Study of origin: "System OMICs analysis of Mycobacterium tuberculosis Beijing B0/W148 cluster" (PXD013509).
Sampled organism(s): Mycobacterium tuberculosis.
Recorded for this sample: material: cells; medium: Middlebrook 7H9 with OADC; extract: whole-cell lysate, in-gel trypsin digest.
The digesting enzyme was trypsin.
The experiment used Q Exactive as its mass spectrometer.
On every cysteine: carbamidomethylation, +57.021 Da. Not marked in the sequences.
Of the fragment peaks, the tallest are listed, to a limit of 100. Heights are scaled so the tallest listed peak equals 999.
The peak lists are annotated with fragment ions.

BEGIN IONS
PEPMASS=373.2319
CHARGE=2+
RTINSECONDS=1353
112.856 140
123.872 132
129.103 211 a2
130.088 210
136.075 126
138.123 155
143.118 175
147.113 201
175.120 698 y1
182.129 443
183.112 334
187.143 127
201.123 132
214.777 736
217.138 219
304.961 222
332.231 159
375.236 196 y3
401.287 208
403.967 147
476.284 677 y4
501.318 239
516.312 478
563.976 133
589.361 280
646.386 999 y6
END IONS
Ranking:
1. VGITSIR, very high
Monoisotopic mass: 744.4494 Da
Share of listed intensity explained: 36%
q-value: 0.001
Protein match: Bifunctional protein FolD (folD, P9WG81)
Position in protein: 60-66
Residues the ladder does not order: G2-I3, S5-I6